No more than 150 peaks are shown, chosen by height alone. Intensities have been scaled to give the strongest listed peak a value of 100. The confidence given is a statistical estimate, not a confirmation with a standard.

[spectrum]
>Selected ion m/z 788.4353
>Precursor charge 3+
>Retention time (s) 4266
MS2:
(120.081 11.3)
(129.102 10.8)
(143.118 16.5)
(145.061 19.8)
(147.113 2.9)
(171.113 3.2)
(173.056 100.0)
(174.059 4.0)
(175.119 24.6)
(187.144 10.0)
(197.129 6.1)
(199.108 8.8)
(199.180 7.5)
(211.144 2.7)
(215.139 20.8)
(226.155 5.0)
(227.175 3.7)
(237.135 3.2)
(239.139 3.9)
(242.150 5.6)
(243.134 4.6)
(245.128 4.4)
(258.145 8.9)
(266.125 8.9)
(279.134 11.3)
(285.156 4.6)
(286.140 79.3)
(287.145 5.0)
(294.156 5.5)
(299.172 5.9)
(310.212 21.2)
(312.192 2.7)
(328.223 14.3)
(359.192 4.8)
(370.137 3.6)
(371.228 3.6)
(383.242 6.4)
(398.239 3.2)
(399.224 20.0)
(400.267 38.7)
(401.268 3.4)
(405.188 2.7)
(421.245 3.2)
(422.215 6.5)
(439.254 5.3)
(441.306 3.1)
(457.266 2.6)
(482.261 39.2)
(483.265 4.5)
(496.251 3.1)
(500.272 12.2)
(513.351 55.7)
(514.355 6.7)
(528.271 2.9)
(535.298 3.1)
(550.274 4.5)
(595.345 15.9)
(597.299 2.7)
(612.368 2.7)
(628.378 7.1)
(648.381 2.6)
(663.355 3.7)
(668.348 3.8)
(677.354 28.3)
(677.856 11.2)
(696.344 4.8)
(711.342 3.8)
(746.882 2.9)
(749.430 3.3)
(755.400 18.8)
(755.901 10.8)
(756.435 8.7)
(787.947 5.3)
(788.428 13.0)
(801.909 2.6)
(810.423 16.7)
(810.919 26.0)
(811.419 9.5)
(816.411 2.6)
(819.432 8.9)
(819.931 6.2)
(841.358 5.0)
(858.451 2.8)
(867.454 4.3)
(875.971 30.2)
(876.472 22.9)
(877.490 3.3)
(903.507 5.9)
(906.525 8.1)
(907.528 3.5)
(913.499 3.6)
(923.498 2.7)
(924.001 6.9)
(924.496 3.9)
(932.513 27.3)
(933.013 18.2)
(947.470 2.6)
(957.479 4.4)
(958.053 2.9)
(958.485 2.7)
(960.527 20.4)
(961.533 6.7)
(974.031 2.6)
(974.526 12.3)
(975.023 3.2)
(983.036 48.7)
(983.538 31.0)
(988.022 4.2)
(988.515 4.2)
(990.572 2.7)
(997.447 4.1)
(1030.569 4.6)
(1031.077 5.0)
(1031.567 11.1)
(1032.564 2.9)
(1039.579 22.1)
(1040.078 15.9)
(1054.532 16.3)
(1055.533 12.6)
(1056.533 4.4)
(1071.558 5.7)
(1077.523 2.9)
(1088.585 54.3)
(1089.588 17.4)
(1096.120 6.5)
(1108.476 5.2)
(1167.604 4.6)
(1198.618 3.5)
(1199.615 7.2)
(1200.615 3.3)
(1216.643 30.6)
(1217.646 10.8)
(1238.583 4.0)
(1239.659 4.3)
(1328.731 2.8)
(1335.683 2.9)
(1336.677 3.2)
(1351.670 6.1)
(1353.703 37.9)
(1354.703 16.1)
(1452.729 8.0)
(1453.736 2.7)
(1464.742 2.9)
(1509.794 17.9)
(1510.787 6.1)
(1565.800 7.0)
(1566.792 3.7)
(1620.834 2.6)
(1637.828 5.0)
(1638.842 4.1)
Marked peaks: [(175.12, "y1 +R"), (400.27, "y3 +PK"), (513.35, "y4 +I"), (628.38, "y5 +D"), (756.44, "y6 +Q"), (903.51, "y7 +F"), (960.53, "y8 +G"), (1031.57, "y9 +A"), (1088.59, "y10 +G"), (1216.64, "y11 +Q"), (1353.70, "y12 +H"), (677.35, "y12^2"), (1509.79, "y14 +GV"), (755.40, "y14^2"), (819.43, "y15^2 +Q"), (875.97, "y16^2 +L"), (932.51, "y17^2 +L"), (983.04, "y18^2 +T"), (1039.58, "y19^2 +L"), (1096.12, "y20^2 +I"), (173.06, "b1 +(+43.01)-E"), (286.14, "b2 +I"), (399.22, "b3 +L"), (500.27, "b4 +T"), (383.24, "y3-NH3"), (1071.56, "y10-NH3"), (1199.62, "y11-NH3"), (1335.68, "y12-H2O"), (1336.68, "y12-NH3"), (668.35, "y12-H2O^2"), (746.88, "y14-NH3^2"), (1620.83, "y15-NH3"), (810.42, "y15-H2O^2"), (810.92, "y15-NH3^2"), (867.45, "y16-NH3^2"), (924.00, "y17-NH3^2"), (974.03, "y18-H2O^2"), (974.53, "y18-NH3^2"), (1030.57, "y19-H2O^2"), (482.26, "b4-H2O"), (595.35, "b5-H2O"), (145.06, "a1"), (258.15, "a2"), (371.23, "a3"), (788.43, "precursor^3"), (187.14, "int LT-CO"), (197.13, "int LT-H2O"), (199.18, "int IL-CO"), (211.14, "int IP"), (215.14, "int LT"), (226.16, "int PK"), (227.18, "int IL"), (237.14, "int VH"), (242.15, "int LQ"), (266.13, "int HQ"), (285.16, "int QGV"), (294.16, "int GVH"), (299.17, "int LQG"), (310.21, "int ILT-H2O"), (328.22, "int ILT"), (398.24, "int LQGV"), (422.22, "int QGVH"), (441.31, "int ILTL"), (120.08, "F immonium"), (174.06, "b1+i"), (287.15, "b2+i"), (401.27, "y3+i"), (483.27, "b4-H2O+i"), (514.36, "y4+i"), (677.86, "y12^2+i"), (755.90, "y14^2+i"), (811.42, "y15-NH3^2+i"), (819.93, "y15^2+i"), (876.47, "y16^2+i"), (924.50, "y17-NH3^2+i"), (933.01, "y17^2+i"), (961.53, "y8+i"), (975.02, "y18-NH3^2+i"), (983.54, "y18^2+i"), (1031.08, "y19-H2O^2+i"), (1032.56, "y9+i"), (1040.08, "y19^2+i"), (1089.59, "y10+i"), (1200.62, "y11-NH3+i"), (1217.65, "y11+i"), (1354.70, "y12+i"), (1510.79, "y14+i")]
Peptide: (+43.01)-EILTLLQGVHQGAGFQDIPKR, probability 99%
Mods: carbamylation on the N-terminus
Formula: C105H171N31O31
Theoretical neutral mass: 2362.2757 Da
Error: +3.5 ppm
Cleavages seen: 18 of 20
Protein: Translin (TSN, Q15631)
Taxon: Homo sapiens
Precursor neutral mass: 2362.284 Da

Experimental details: Sampled organism(s): Homo sapiens. Experimental condition: clinical group: histologically normal; time: adult; material: natural killer cells; extract: basic reversed-phase peptide fractionation; method: basic reversed-phase fractionation, LTQ Orbitrap Elite; fraction: 08. The sample was digested using trypsin. Fragment ions were generated by HCD.